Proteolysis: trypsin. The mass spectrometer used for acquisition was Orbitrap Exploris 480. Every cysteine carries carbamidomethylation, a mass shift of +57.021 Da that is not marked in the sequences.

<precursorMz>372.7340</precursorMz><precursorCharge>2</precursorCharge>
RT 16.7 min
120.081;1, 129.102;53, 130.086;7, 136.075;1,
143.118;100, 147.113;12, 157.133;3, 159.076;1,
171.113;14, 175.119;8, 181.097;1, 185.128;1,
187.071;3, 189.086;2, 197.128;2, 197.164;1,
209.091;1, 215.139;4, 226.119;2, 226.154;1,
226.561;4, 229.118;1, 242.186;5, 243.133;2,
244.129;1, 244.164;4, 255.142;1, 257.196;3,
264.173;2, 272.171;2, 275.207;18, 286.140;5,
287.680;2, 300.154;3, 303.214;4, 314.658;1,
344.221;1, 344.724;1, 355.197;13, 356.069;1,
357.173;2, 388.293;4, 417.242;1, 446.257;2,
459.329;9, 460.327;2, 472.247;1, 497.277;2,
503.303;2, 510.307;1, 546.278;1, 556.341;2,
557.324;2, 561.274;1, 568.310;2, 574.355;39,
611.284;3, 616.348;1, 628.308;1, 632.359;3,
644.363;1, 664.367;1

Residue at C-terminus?
K (lysine).

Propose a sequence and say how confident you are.
GIDAIKK
Certainty: confident, 99%
Other possibilities: none close

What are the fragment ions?
| m/z | ion |
|---|---|
| 143.12 | a2 |
| 129.10 | y1-H2O |
| 574.36 | y5 |
| 275.21 | y2 |
| 171.11 | b2 |
| 147.11 | y1 |
| 459.33 | y4 |
| 130.09 | y1-NH3 |
| 242.19 | int IK |
| 286.14 | b3 |
| 388.29 | y3 |
| 187.07 | int DA |
| 257.20 | y2-H2O |
| 300.15 | int IDA |
| 157.13 | int AI-CO |
| 556.34 | y5-H2O |
| 557.32 | y5-NH3 |
| 287.68 | y5++ |
| 357.17 | b4 |
| 185.13 | int AI |
| 229.12 | int ID |
| 159.08 | int DA-CO |
| 344.22 | y6++ |

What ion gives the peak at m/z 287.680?
Ion y5++ is the peak at m/z 287.680: the last 5 residues (DAIKK), charge 2+.

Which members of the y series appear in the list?
y1, y2, y3, y4, y5 and y6.

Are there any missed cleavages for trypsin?
The missed-cleavage count is 1, with no cut after K6.